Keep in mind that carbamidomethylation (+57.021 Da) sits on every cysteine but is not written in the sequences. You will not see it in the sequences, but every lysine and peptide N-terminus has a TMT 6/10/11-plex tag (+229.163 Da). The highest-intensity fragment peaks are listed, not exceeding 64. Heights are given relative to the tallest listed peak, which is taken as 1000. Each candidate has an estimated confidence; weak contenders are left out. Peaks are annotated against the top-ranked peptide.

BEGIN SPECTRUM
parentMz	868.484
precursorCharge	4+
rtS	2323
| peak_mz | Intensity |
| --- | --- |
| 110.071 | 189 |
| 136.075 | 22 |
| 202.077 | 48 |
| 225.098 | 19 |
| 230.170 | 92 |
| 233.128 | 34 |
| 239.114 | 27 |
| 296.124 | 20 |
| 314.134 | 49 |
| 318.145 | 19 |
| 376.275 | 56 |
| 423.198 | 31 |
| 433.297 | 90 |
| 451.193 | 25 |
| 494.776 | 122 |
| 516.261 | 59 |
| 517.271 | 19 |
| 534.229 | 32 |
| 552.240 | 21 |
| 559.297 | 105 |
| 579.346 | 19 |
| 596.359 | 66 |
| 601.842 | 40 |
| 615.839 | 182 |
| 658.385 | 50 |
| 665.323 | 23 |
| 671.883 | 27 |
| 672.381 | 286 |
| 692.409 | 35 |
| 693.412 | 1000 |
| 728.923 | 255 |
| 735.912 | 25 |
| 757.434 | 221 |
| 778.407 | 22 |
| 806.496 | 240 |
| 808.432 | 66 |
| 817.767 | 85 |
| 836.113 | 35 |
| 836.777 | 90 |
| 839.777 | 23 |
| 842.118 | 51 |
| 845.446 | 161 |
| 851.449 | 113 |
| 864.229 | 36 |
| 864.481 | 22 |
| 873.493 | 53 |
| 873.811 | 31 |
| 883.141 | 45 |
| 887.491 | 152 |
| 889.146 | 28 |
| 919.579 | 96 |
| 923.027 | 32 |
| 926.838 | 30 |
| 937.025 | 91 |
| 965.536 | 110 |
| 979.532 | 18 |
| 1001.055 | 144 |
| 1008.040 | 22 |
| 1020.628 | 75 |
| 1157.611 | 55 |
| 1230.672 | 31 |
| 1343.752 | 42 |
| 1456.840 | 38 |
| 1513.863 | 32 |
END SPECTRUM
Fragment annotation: 376.275 -> y1 +K; 433.297 -> y2 +G; 596.359 -> y3 +Y; 693.412 -> y4 +P; 806.496 -> y5 +I; 919.579 -> y6 +I; 1020.628 -> y7 +T; 579.346 -> y8++ +H; 735.912 -> y11++ +PTD; 979.532 -> y16++; 1008.040 -> y17++ +G; 516.261 -> b3 +NGD; 494.776 -> b5++ +KD; 559.297 -> b6++ +E; 1230.672 -> b7 +L; 615.839 -> b7++; 1343.752 -> b8 +I; 672.381 -> b8++; 1456.840 -> b9 +L; 728.923 -> b9++; 1513.863 -> b10 +G; 757.434 -> b10++; 887.491 -> b12++ +PY; 937.025 -> b13++ +V; 965.536 -> b14++ +G; 1001.055 -> b15++ +A; 1157.611 -> b18++ +PTD; 817.767 -> b19+++ +H; 851.449 -> b20+++ +T; 889.146 -> b21+++ +I; 926.838 -> b22+++ +I; 864.229 -> prec-NH3++++; 239.114 -> internal-HT; 296.124 -> internal-PTD-H2O; 314.134 -> internal-PTD; 318.145 -> internal-GPY; 451.193 -> internal-PTDH; 552.240 -> internal-PTDHT; 665.323 -> internal-PTDHTI; 110.071 -> immonium H; 136.075 -> immonium Y; 230.170 -> tag ion; 864.481 -> prec-NH3++++ isotope
Match: NGDKDELILGPYVGAPTDHTIIPYGK 0.99
Matched intensity: 82%

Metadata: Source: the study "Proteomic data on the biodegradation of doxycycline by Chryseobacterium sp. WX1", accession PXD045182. Sample origin: Chryseobacterium sp. P567. Conditions of this sample: strain: WX1; material: cells; time: 24 h; medium: doxycycline degradation medium. The digesting enzyme was trypsin. Mass spectrometer: Orbitrap Exploris 480. Fragmentation method: HCD.